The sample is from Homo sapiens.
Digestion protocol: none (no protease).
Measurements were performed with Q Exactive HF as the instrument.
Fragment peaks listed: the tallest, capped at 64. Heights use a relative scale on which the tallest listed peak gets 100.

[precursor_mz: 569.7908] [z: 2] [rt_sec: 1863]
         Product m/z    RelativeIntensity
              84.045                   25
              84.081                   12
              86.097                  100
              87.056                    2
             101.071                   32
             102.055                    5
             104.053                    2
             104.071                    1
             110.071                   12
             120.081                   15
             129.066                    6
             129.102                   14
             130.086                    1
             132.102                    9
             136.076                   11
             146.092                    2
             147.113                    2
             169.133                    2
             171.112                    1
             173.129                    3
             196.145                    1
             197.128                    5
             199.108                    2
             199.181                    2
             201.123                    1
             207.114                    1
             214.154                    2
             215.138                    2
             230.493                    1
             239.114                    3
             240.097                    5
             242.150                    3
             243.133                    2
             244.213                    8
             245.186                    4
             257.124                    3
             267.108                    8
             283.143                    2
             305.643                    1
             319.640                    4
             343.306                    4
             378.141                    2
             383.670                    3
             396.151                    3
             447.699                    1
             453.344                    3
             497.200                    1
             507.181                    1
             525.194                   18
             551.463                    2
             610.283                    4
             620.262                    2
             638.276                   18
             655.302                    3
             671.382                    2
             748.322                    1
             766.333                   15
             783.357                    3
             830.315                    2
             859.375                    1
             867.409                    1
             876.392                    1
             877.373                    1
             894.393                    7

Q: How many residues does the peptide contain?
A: Its length is 9 residues.

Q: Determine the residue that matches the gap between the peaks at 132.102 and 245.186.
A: Observed difference: 113.084. Matching residue: leucine or isoleucine (L/I). Residue mass: 113.084.

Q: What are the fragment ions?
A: 132.102 -> y1 +L | 245.186 -> y2 +I | 267.108 -> b2 +HE | 396.151 -> b3 +E | 525.194 -> b4 +E | 638.276 -> b5 +I | 319.640 -> b5²⁺ | 766.333 -> b6 +Q | 383.670 -> b6²⁺ | 894.393 -> b7 +Q | 447.699 -> b7²⁺ | 378.141 -> b3-H2O | 507.181 -> b4-H2O | 620.262 -> b5-H2O | 748.322 -> b6-H2O | 877.373 -> b7-NH3 | 239.114 -> a2 | 497.200 -> a4 | 610.283 -> a5 | 214.154 -> internal IQ-CO | 215.138 -> internal EI-CO | 242.150 -> internal IQ | 243.133 -> internal EI | 257.124 -> internal QQ | 84.045 -> immonium E-H2O | 86.097 -> immonium L/I | 101.071 -> immonium Q | 102.055 -> immonium E | 110.071 -> immonium H

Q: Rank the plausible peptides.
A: {"HEEEIQQIL": "confident, 99%"}